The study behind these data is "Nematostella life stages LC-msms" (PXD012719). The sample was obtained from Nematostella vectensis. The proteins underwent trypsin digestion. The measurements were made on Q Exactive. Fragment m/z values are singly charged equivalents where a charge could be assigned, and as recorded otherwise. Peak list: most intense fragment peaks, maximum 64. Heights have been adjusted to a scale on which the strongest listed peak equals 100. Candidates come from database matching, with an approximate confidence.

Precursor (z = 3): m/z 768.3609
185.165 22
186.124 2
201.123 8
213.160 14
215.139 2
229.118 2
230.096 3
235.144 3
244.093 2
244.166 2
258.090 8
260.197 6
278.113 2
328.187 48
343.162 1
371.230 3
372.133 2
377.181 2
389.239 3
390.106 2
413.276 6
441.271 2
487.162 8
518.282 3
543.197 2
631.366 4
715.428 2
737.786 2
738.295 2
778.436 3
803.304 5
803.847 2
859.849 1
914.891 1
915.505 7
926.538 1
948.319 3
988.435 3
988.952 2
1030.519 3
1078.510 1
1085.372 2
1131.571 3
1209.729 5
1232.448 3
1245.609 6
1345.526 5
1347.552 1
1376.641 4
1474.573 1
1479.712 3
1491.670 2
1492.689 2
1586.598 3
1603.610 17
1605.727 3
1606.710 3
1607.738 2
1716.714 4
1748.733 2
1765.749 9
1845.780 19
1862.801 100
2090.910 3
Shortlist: {"IVDIPC[Carbamidomethyl]NDMNTDHFLEEIK": "99%"}
PTMs: carbamidomethylation on C6 | Chemical formula: C99H155N25O34S2 | Calculated monoisotopic mass: 2302.0610 Da | Protein's organism: Nematostella vectensis
Annotated peaks:
* 260.197 = y2+
* 389.239 = y3+
* 518.282 = y4+
* 631.366 = y5+
* 778.436 = y6+
* 1030.519 = y8+
* 1131.571 = y9+
* 1245.609 = y10+
* 1376.641 = y11+
* 1491.670 = y12+
* 1605.727 = y13+
* 1765.749 = y14+
* 1862.801 = y15+
* 2090.910 = y17+
* 213.160 = b2+
* 328.187 = b3+
* 441.271 = b4+
* 371.230 = y3-H2O+
* 1748.733 = y14-NH3+
* 1845.780 = y15-NH3+
* 185.165 = a2+
* 413.276 = a4+
* 201.123 = DI-CO internal
* 229.118 = DI internal
* 230.096 = PC[Carbamidomethyl]-CO internal
* 258.090 = PC[Carbamidomethyl] internal
* 372.133 = PC[Carbamidomethyl]N internal
* 390.106 = C[Carbamidomethyl]ND internal
* 487.162 = PC[Carbamidomethyl]ND internal